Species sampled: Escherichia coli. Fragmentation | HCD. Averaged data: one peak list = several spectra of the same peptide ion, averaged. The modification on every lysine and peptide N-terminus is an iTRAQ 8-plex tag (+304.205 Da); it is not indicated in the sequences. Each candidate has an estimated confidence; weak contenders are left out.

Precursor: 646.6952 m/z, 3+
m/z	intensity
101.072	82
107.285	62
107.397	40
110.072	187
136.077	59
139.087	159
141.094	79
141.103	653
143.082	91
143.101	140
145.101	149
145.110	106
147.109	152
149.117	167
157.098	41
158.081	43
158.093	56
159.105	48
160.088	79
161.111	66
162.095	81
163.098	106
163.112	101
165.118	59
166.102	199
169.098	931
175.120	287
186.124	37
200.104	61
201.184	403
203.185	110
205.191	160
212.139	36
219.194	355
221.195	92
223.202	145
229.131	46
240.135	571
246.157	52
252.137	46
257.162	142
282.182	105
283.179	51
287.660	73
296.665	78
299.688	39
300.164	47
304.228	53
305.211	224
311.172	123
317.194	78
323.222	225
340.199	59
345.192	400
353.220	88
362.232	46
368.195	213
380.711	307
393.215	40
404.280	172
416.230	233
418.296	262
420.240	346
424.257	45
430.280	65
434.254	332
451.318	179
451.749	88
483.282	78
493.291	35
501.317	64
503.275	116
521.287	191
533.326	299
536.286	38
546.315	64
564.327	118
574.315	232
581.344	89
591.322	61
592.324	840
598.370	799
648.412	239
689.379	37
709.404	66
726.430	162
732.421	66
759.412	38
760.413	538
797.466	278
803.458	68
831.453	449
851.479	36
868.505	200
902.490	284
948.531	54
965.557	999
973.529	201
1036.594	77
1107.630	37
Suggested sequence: ESAPAAAAPAAQPALAAR
How sure: confident, 99%
Elemental formula: C77[13C]7H140N25[15N]O26
Theoretical neutral mass: 1937.0637 Da
Explained intensity: 60%
Bond coverage: 17 of 17
From protein: Dihydrolipoyllysine-residue succinyltransferase component of 2-oxoglutarate dehydrogenase complex (sucB, P0AFG6)
Taxon: Escherichia coli
Order not shown by the fragments: none
Fragment annotation: 965.557 y10, 169.098 int. AP, 592.324 b3, 598.370 y6, 141.103 int. AP-CO, 240.135 int. APA, 760.413 b5, 831.453 b6, 434.254 b1, 175.120 y1, 902.490 b7, 797.466 y8, 574.315 b3-H2O, 305.211 intact tag, 368.195 int. PAAQ, 973.529 b8, 868.505 y9, 521.287 b2, 726.430 y7, 311.172 int. APAA, 564.327 a3, 503.275 b2-H2O, 282.182 int. PAL, 143.082 int. AA, 581.344 y6-NH3, 353.220 int. PALA, 101.072 imm Q, 483.282 y10^2, 317.194 y3, 1036.594 y11, 803.458 a6, 709.404 y16^2, 732.421 a5, 430.280 y4, 501.317 y5, 200.104 int. AQ, 158.093 y1-NH3, 948.531 y10-NH3, 246.157 y2, 300.164 y3-NH3, 229.131 y2-NH3, 424.257 int. PALAA, 299.688 y6^2, 536.286 int. PAAQPA, 689.379 b4, 1107.630 y12, 851.479 y9-NH3, 493.291 a2